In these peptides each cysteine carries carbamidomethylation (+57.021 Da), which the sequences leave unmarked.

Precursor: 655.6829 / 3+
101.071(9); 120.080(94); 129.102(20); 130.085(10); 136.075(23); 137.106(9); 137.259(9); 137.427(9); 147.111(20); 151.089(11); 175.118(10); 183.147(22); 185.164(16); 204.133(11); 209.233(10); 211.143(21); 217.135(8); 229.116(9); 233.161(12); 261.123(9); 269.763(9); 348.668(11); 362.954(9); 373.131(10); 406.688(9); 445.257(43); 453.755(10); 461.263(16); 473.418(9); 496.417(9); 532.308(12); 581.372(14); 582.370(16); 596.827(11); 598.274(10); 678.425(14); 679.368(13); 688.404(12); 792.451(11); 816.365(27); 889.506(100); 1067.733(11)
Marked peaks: y9 (889.506), imm F (120.080), y9^2 (445.257), b9 (816.365), int. LP-CO (183.147), int. LP (211.143), y1-H2O (129.102), y1 (147.111), y5 (461.263), y7 (679.368), y6 (532.308), y8 (792.451), y1-NH3 (130.085), int. DDAA (373.131), b2 (229.116)
Call: LDDAATSAAFLPLFAGVASK - 90%
Theoretical neutral mass: 1964.0255 Da; Mass error: +0.7 ppm; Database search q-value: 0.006; Observed mass: 1964.027 Da

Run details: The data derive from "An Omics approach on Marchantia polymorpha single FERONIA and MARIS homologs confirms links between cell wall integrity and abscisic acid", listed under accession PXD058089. Organism: Marchantia polymorpha. The digesting enzyme was trypsin. Instrument and fragmentation method: Q Exactive Plus, HCD.